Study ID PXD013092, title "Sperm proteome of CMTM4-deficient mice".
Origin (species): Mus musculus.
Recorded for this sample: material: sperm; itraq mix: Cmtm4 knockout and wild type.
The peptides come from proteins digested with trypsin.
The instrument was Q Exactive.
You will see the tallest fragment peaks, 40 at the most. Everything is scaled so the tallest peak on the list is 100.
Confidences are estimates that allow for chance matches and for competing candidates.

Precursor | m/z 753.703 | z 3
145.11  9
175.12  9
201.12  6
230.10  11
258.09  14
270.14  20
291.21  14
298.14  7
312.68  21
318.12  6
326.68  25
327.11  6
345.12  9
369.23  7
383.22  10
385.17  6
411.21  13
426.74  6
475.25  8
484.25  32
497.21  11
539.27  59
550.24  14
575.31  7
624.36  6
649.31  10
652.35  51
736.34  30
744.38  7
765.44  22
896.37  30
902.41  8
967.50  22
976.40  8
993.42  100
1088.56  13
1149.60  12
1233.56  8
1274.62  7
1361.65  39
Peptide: [iTRAQ4plex]-EHQIISDLSVPC[Carbamidomethyl]SVSQC[Carbamidomethyl]R, 99%
Mods: an iTRAQ 4-plex tag on the N-terminus, carbamidomethylation on C12 and carbamidomethylation on C17
Formula: C90[13C]3H155N28[15N]O32S2
Calculated mass: 2258.0905 Da
Share of listed intensity explained: 81%
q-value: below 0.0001
Source protein: Protein FAM221B (Fam221b, Q8C627)
Residues: 364-381
Protein's organism: Mus musculus
Precursor neutral mass: 2258.087 Da
Order taken from the database: E1-H2, L8-V10, S15-C17
Assignments:
| m/z | ion |
|---|---|
| 145.11 | whole tag |
| 175.12 | y(1) |
| 201.12 | internal IS |
| 230.10 | internal PC[Carbamidomethyl]-CO |
| 258.09 | internal PC[Carbamidomethyl] |
| 270.14 | b(3)^2 |
| 318.12 | y(2)-NH3 |
| 326.68 | b(4)^2 |
| 327.11 | internal PC[Carbamidomethyl]S-H2O |
| 345.12 | internal PC[Carbamidomethyl]S |
| 383.22 | b(5)^2 |
| 411.21 | b(2) |
| 426.74 | b(6)^2 |
| 475.25 | b(7)-H2O^2 |
| 484.25 | b(7)^2 |
| 497.21 | y(8)^2 |
| 539.27 | b(3) |
| 550.24 | y(4) |
| 575.31 | b(9)-H2O^2 |
| 624.36 | a(4) |
| 649.31 | y(5) |
| 652.35 | b(4) |
| 736.34 | y(6) |
| 765.44 | b(5) |
| 896.37 | y(7) |
| 967.50 | b(7) |
| 976.40 | y(8)-NH3 |
| 993.42 | y(8) |
| 1149.60 | b(9)-H2O |